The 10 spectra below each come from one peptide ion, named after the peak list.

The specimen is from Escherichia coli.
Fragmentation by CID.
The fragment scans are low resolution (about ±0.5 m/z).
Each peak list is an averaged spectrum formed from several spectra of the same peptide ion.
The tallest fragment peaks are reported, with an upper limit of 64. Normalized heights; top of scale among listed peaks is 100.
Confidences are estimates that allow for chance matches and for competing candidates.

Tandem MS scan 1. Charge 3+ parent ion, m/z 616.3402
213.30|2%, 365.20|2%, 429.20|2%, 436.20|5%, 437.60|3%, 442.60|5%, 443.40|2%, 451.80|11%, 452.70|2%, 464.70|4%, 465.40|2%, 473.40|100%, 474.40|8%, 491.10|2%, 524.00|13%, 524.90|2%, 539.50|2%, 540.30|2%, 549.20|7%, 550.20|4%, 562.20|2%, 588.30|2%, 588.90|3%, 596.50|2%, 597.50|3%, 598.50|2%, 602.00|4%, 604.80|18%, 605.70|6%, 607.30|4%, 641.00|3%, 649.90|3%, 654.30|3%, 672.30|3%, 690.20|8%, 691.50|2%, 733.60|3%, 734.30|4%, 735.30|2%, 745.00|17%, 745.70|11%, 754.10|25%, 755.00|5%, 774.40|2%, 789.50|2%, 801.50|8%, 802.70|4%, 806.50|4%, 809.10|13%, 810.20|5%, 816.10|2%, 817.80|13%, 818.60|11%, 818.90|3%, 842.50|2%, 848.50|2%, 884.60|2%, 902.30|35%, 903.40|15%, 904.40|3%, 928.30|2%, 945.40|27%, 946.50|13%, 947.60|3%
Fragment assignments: {"y3": 365.20, "y4": 436.20, "y5": 549.20, "y7": 734.30, "y8": 848.50, "y9": 945.40, "y9 2+": 473.40, "y10 2+": 524.00, "y14 2+": 754.10, "y15 2+": 817.80, "b6": 654.30, "b7": 801.50, "b8": 902.30, "b8 2+": 451.80, "b12 2+": 649.90, "y14-H2O 2+": 745.00, "y7 isotope": 735.30, "b8 isotope": 903.40, "y9 isotope": 946.50}
Potential peptides:
1. VIKPSEFTPNNAIAFAK - confident
Modified residues: none; Bond coverage: 10 of 16; Residues the ladder does not order: V1-I2, P4-E6, N11-A12, F15-K17

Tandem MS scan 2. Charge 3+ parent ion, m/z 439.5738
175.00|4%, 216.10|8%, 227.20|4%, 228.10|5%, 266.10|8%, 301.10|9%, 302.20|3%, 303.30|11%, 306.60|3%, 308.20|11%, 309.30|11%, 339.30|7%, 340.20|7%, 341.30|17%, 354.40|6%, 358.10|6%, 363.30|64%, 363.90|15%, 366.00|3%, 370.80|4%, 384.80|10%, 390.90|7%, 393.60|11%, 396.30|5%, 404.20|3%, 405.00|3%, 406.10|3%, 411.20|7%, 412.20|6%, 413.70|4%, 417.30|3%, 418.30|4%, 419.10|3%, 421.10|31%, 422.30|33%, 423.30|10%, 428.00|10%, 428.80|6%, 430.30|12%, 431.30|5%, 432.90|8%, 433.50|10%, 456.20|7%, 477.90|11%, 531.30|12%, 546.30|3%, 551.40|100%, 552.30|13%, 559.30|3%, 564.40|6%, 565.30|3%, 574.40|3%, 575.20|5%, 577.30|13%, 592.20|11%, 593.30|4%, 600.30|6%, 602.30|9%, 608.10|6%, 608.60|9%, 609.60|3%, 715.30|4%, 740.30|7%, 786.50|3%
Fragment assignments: {"y1": 175.00, "y4": 456.20, "y7 2+": 421.10, "y8 2+": 477.90, "y9 2+": 551.40, "y10 2+": 608.60, "b2": 216.10, "b5": 592.20, "y3-H2O": 341.30, "b7-H2O 2+": 422.30, "y6 2+ or b3": 363.30, "b5 isotope": 593.30}
Potential peptides:
1. TNFNDLRPALR - confident
Modified residues: none; Bond coverage: 7 of 10; Residues the ladder does not order: L6-R7, P8-L10

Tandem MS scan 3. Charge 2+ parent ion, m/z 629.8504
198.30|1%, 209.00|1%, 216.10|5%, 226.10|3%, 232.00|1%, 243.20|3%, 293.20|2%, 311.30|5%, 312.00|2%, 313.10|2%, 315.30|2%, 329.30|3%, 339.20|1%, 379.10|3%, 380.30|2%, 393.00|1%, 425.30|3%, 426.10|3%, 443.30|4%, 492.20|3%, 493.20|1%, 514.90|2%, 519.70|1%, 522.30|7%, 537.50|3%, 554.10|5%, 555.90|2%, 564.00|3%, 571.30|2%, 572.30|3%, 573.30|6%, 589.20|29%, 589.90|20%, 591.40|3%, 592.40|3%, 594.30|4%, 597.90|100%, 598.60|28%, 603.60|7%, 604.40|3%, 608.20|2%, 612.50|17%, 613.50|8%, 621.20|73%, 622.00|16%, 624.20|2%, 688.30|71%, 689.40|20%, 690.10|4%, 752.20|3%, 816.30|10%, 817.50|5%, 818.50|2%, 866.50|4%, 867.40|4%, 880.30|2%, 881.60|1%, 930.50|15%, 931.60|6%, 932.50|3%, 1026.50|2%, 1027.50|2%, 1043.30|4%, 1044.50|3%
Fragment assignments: {"y3": 379.10, "y4": 492.20, "y5": 591.40, "y6": 688.30, "y7": 816.30, "y8": 930.50, "y9 2+": 522.30, "b2": 216.10, "b3": 329.30, "b4": 443.30, "b5": 571.30, "b8": 880.30, "b3-H2O": 311.30, "b3-NH3": 312.00, "b4-H2O": 425.30, "precursor-H2O 2+": 621.20, "y4 isotope": 493.20, "y6 isotope": 689.40, "y8 isotope": 931.60}
Potential peptides:
1. NTLNKPVIM[Oxidation]GR - confident
Modified residues: oxidation on M9; Bond coverage: 7 of 10; Residues the ladder does not order: N1-T2, M9-R11

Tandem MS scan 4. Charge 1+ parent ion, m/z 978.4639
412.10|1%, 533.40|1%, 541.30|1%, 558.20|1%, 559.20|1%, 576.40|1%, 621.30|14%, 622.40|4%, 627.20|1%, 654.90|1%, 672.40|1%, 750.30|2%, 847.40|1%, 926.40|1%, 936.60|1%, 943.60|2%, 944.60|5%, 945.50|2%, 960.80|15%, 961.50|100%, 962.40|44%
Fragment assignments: {"y5": 621.30, "precursor-NH3": 961.50, "y5 isotope": 622.40}
Potential peptides:
1. NNEAFLDR - probable
Modified residues: none; Bond coverage: 1 of 7; Residues the ladder does not order: N1-E3, A4-R8

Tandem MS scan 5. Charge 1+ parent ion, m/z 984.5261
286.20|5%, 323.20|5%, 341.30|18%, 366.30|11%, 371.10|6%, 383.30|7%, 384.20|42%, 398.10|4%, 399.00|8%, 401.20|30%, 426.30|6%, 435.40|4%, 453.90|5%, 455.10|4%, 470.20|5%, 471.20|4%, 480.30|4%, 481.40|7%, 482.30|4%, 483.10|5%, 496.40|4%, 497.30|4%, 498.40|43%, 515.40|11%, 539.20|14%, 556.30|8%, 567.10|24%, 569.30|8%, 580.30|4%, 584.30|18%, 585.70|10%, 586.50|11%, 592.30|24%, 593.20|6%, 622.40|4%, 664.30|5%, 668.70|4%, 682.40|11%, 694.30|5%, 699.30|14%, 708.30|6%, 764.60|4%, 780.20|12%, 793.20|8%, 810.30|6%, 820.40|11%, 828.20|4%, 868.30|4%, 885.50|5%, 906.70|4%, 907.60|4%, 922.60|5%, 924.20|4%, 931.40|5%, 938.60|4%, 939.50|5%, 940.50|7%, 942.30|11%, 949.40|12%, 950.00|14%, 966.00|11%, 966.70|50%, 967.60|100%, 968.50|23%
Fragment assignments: {"y3": 401.20, "y4": 515.40, "y6": 699.30, "b5": 584.30, "y3-NH3": 384.20, "y4-NH3": 498.40, "a5": 556.30, "precursor-H2O": 966.70, "precursor-NH3": 967.60}
Potential peptides:
1. VWLANPER - confident
Modified residues: none; Bond coverage: 3 of 7; Residues the ladder does not order: V1-W2, L3-A4, P6-R8

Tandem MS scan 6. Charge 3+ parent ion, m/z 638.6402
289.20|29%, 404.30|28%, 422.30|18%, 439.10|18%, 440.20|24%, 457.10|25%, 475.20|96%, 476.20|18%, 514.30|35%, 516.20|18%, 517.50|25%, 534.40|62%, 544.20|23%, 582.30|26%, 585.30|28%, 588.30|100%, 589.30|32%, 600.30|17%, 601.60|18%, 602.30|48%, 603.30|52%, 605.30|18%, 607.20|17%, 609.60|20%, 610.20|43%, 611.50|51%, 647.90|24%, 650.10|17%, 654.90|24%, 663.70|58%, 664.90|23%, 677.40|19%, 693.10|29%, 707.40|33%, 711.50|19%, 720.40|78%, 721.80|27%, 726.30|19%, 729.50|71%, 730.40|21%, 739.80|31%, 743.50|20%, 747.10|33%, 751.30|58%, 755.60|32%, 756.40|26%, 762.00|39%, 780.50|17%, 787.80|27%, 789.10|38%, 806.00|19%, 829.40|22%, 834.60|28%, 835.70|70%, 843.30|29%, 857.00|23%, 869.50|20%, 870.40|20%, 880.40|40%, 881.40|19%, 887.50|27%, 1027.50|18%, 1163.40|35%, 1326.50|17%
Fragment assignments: {"y2": 289.20, "y3": 404.30, "y4": 475.20, "y5": 588.30, "y6": 751.30, "y7": 880.40, "y8": 1027.50, "y8 2+": 514.30, "y11 2+": 647.90, "y12 2+": 729.50, "y14 2+": 829.40, "b6": 677.40, "b8": 887.50, "b10": 1163.40, "b10 2+": 582.30, "b11": 1326.50, "b11 2+": 663.70, "b12 2+": 720.40, "b13 2+": 755.60, "b4-NH3": 440.20, "b5-H2O": 602.30, "b5-NH3": 603.30, "b11-H2O 2+": 654.90, "b12-H2O 2+": 711.50, "b13-H2O 2+": 747.10, "b4 or y4-H2O": 457.10, "y4 isotope": 476.20, "y5 isotope": 589.30, "y7 isotope": 881.40}
Potential peptides:
1. QQTVYGPLM[Oxidation]EYIADNR - confident
Modified residues: oxidation on M9; Bond coverage: 11 of 15; Residues the ladder does not order: T3-V4, P7-L8, N15-R16

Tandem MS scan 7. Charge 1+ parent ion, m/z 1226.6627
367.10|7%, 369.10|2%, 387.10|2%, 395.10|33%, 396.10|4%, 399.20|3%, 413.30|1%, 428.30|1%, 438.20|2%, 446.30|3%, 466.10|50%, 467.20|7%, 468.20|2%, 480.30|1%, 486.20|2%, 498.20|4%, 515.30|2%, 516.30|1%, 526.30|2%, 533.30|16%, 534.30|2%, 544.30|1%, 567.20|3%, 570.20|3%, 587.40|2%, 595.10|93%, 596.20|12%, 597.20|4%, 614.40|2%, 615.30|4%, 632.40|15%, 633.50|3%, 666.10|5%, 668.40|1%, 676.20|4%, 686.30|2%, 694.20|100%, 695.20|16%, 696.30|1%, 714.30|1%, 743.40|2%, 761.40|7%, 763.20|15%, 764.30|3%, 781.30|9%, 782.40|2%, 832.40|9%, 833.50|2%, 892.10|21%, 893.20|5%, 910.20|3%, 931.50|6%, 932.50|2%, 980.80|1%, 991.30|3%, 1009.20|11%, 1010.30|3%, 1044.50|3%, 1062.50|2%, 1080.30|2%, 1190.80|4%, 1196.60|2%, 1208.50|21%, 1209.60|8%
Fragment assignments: {"y5": 533.30, "y6": 632.40, "y8": 832.40, "b4": 395.10, "b5": 466.10, "b6": 595.10, "b7": 694.20, "b8": 781.30, "b10": 1009.20, "b8-H2O": 763.20, "b9-H2O": 892.10, "precursor-H2O": 1208.50, "b4 isotope": 396.10, "b5 isotope": 467.20, "y5 isotope": 534.30, "b6 isotope": 596.20, "y6 isotope": 633.50, "b7 isotope": 695.20, "b8-H2O isotope": 764.30, "b8 isotope": 782.40, "y8 isotope": 833.50, "b9-H2O isotope": 893.20, "b10 isotope": 1010.30}
Potential peptides:
1. Q[Gln->pyro-Glu]AIVAEVSEVAK - confident
Modified residues: cyclisation to pyroglutamate on Q1; Bond coverage: 6 of 11; Residues the ladder does not order: Q1-V4, E9-V10, A11-K12

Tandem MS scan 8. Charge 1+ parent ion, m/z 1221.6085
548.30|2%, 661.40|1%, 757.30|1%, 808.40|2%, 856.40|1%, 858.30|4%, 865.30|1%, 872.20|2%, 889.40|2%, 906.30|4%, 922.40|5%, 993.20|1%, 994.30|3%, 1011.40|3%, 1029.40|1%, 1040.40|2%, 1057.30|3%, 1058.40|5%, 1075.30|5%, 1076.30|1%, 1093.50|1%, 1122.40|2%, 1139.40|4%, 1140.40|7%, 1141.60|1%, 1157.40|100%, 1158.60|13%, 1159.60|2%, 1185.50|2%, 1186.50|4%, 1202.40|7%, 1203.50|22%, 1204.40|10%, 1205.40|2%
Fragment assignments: {"y8": 922.40, "precursor-H2O": 1203.50}
Potential peptides:
1. WLGGM[Oxidation]LTNWK - confident
Modified residues: oxidation on M5; Bond coverage: 1 of 9; Residues the ladder does not order: W1-L2, G3-K10

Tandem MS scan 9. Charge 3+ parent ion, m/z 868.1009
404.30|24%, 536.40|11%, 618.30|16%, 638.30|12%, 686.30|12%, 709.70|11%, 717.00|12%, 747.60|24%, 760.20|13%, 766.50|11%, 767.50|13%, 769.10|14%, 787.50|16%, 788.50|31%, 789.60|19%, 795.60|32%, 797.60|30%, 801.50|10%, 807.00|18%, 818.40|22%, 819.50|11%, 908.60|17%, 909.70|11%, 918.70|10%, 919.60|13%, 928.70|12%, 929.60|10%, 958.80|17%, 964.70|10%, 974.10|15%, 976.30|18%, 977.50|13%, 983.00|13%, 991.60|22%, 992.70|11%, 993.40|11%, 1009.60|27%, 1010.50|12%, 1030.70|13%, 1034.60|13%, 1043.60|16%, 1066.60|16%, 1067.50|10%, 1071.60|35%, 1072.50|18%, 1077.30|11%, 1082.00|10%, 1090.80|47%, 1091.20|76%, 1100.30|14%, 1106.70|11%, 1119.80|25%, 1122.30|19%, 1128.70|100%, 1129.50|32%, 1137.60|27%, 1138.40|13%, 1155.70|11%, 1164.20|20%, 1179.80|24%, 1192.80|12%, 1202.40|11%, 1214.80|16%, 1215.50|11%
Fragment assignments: {"y4": 404.30, "y6": 618.30, "y8": 818.40, "y14 2+": 769.10, "y15 2+": 797.60, "y17 2+": 918.70, "y18 2+": 983.00, "y21 2+": 1137.60, "b7": 767.50, "b9": 1009.60, "b10": 1066.60, "b17 2+": 928.70, "b19 2+": 1043.60, "b20 2+": 1100.30, "b21 2+": 1128.70, "b22 2+": 1164.20, "b23 2+": 1214.80, "y15-H2O 2+": 788.50, "b9-H2O": 991.60, "b17-H2O 2+": 919.60, "b20-H2O 2+": 1091.20, "y8 isotope": 819.50, "b9-H2O isotope": 992.70, "b9 isotope": 1010.50, "b10 isotope": 1067.50}
Potential peptides:
1. TVQPVLEELGPEYEEAAETLGATR - probable
Modified residues: none; Bond coverage: 13 of 23; Residues the ladder does not order: T1-Q3, P4-L6, E8-L9, P11-A16

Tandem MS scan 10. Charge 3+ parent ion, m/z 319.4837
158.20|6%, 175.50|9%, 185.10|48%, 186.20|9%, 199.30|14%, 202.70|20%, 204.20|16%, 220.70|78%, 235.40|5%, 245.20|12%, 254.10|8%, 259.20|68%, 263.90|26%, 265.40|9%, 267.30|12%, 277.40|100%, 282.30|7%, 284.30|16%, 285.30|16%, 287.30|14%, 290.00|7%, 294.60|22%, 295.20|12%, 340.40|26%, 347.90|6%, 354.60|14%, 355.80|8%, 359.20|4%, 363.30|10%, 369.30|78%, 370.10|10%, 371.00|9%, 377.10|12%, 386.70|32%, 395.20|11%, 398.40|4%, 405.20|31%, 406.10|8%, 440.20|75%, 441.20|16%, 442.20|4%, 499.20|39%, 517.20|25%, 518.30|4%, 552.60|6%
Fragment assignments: {"y3": 369.30, "y4": 440.20, "y4 2+": 220.70, "y5 2+": 277.40, "b4": 517.20, "b4 2+": 259.20, "b5 2+": 294.60, "b6 2+": 363.30, "y3 2+ or y5 3+": 185.10, "y3 isotope": 370.10, "y4 isotope": 441.20, "b4 isotope": 518.30}
Potential peptides:
1. QDC[Carbamidomethyl]IAHGR - confident
Modified residues: carbamidomethylation on C3; Bond coverage: 4 of 7; Residues the ladder does not order: Q1-C3, G7-R8